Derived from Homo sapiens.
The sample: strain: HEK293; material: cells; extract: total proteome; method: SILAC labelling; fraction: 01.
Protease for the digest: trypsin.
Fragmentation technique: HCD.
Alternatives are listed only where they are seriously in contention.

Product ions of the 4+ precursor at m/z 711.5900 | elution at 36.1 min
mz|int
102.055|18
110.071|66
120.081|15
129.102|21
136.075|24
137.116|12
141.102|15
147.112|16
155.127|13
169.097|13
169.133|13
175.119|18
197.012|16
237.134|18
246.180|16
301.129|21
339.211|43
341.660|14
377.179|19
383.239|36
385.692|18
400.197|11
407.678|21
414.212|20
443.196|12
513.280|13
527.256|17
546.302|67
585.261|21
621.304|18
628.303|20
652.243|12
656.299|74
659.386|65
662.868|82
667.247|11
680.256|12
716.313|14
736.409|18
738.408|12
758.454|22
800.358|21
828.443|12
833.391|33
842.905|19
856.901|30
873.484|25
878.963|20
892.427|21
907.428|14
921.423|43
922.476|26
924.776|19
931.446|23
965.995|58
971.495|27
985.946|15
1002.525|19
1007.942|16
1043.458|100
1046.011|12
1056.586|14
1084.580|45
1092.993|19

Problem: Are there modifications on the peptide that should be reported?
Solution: Yes - carbamidomethylation on C8.

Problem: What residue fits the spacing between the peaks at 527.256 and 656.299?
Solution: The gap is 129.043, which matches glutamate (E), residue mass 129.043.

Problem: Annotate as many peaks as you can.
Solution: 147.112 y1, 246.180 y2, 383.239 y3, 546.302 y4, 659.386 y5, 758.454 y6, 873.484 y7, 1002.525 y8, 828.443 y14(2+), 878.963 y15(2+), 922.476 y16(2+), 965.995 y17(2+), 1046.011 y18(2+), 892.427 y23(3+), 924.776 y24(3+), 169.097 b2, 527.256 b5, 656.299 b6, 377.179 b7(2+), 716.313 b13(2+), 800.358 b15(2+), 856.901 b16(2+), 921.423 b17(2+), 985.946 b18(2+), 1043.458 b19(2+), 1092.993 b20(2+), 129.102 y1-H2O, 141.102 a2, 628.303 a6, 237.134 HV internal, 301.129 YH internal, 400.197 YHV internal, 414.212 IYH internal, 513.280 VIYH internal, 585.261 PSRDE internal, 102.055 imm. E, 110.071 imm. H, 136.075 imm. Y

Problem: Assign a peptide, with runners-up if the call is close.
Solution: APSRDEPC[Carbamidomethyl]SSTSRPALEEDVIYHVK
Posterior probability: 0.90

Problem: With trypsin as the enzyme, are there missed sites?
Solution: n = 1; after R4.

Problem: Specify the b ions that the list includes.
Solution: b2, b5, b6, b7, b13, b15, b16, b17, b18, b19 and b20.

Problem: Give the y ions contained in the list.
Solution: y1, y2, y3, y4, y5, y6, y7, y8, y14, y15, y16, y17, y18, y23 and y24.